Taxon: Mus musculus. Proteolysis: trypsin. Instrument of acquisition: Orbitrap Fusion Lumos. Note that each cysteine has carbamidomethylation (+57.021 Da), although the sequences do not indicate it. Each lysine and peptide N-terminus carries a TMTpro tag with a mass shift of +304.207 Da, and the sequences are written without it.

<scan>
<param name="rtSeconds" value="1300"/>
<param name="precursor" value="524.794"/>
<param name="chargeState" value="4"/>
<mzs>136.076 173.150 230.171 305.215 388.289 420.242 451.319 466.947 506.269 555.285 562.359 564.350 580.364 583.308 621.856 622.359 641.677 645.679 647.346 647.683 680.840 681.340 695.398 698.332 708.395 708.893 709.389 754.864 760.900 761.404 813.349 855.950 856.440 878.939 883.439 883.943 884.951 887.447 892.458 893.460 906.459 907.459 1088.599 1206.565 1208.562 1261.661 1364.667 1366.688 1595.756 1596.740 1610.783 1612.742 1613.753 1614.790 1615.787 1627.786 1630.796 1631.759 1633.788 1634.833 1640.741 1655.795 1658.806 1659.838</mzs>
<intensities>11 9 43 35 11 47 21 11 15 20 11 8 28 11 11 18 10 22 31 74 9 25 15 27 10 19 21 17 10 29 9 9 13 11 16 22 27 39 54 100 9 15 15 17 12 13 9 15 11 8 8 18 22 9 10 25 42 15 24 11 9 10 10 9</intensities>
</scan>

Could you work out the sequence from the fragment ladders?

The precursor has m/z 524.794 and charge 4+, which gives a neutral mass of 2095.147 Da.

y series, C-terminal end first, starting from the mass of water plus a proton (19.018):
y1 451.319: +432.301 = K(+304.21)
y2 580.364: +129.045 = E
y3 695.398: +115.034 = D
Mass difference, last y ion to MH+: 1400.76 = an unassigned stretch

b ions, from the N-terminus, starting at a proton (1.007):
b1 420.242: +419.235 = D with the terminal +304.21
b2 583.308: +163.066 = Y
b3 698.332: +115.024 = D

Joining the ladders at b 698.332 and y 695.398: 703.43 = an unassigned stretch

Together the steps give DYD(703.43 Da)DEK, with each open stretch written as its mass.

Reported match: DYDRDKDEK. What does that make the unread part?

The gap of 703.43 is RDK[TMTpro], calculated 703.430.
Peptide mass: 2095.137 Da (calculated).

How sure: 99%
Marked peaks: 136.076 (Imm-Y) | 305.215 (cleaved tag) | 420.242 (b1) | 451.319 (y1) | 466.947 (y6³⁺) | 506.269 (b7³⁺) | 562.359 (y2-H2O) | 564.350 (y4²⁺) | 580.364 (y2) | 583.308 (b2) | 621.856 (y5²⁺) | 695.398 (y3) | 698.332 (b3)